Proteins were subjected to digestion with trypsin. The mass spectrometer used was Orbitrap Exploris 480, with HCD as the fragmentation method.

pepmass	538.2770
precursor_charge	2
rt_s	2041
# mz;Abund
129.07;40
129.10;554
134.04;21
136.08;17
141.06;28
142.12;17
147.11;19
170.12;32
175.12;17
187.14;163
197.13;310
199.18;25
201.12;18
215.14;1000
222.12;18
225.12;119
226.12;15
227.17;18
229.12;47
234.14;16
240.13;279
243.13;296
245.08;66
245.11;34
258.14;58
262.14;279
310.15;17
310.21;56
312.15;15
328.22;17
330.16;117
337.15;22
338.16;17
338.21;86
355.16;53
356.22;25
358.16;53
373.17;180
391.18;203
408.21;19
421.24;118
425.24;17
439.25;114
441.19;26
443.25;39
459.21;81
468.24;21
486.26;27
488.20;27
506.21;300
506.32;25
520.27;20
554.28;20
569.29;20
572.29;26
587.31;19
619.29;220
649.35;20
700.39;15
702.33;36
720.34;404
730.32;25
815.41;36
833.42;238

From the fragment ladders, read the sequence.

A precursor at m/z 538.2770 with charge 2+ means a neutral mass of 1074.539 Da.

We read the y series from the C-terminus, starting from water plus a proton (19.018):
y1 134.04: +115.02 = D
y2 262.14: +128.10 = K
y3 391.18: +129.04 = E
y4 506.21: +115.03 = D
y5 619.29: +113.08 = L/I
y6 720.34: +101.05 = T
y7 833.42: +113.08 = L/I
The last y ion falls 242.13 short of MH+, which corresponds to a gap consistent with E + L/I, or K + N

b ladder from the N-terminus, baseline proton = 1.007:
b2 243.13: +242.12 = a gap consistent with E + L/I, or K + N
b3 356.22: +113.09 = L/I

Sequence with mass gaps: [242.12 Da]LTLDEKD. L = Leu or Ile.

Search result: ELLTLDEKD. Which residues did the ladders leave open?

242.12 = EL (calculated 242.127)
Whole peptide: calculated 1074.544 Da, measured 1074.539.

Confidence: 0.99
Identified fragments: 215.14 is a2, 720.34 is y6, 506.21 is y4, 243.13 is b2, 240.13 is EK-H2O internal, 262.14 is y2, 833.42 is y7, 619.29 is y5, 391.18 is y3, 373.17 is y3-H2O, 225.12 is b2-H2O, 330.16 is TLD internal, 439.25 is b4-H2O, 338.21 is b3-H2O, 459.21 is TLDE internal, 245.08 is DE internal, 258.14 is EK internal, 358.16 is LDE internal, 229.12 is LD internal, 443.25 is LTLD internal, 702.33 is y6-H2O, 815.41 is y7-H2O, 245.11 is y2-NH3, 488.20 is y4-H2O, 486.26 is LDEK internal, 356.22 is b3, 199.18 is LL-CO internal, 134.04 is y1, 408.21 is y7-H2O(2+), 227.17 is LL internal, 201.12 is LD-CO internal, 310.15 is y5(2+), 328.22 is a3, 312.15 is TLD-H2O internal